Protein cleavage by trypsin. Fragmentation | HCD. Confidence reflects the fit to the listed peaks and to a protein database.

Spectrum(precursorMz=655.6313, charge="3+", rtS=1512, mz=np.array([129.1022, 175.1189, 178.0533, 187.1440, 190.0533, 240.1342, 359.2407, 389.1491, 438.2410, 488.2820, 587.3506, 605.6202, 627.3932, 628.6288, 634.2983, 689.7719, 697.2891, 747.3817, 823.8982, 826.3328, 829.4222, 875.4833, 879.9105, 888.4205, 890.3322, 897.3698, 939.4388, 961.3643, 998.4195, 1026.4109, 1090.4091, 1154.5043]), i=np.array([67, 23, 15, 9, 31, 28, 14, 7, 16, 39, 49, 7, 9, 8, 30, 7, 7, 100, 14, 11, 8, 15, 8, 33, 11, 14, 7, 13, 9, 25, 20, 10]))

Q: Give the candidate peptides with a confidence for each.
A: (+42.01)-M(+15.99)EGNRDEAEKC(+57.02)VEIAR, probability 99%

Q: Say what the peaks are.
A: [(747.3817, "y6"), (587.3506, "y5"), (488.2820, "y4"), (888.4205, "y15++"), (190.0533, "b1"), (634.2983, "p-CH4SO+++"), (1026.4109, "b9-CH4SO"), (175.1189, "y1"), (1090.4091, "b9"), (438.2410, "y7++"), (875.4833, "y7"), (359.2407, "y3"), (897.3698, "b8-CH4SO"), (823.8982, "y14++"), (961.3643, "b8"), (890.3322, "b7"), (826.3328, "b7-CH4SO"), (1154.5043, "b10-CH4SO"), (879.9105, "y15-NH3++"), (697.2891, "b6-CH4SO"), (689.7719, "b11++"), (389.1491, "internal C(+57.02)VE")]

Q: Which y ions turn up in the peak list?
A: y1, y3, y4, y5, y6, y7, y14 and y15.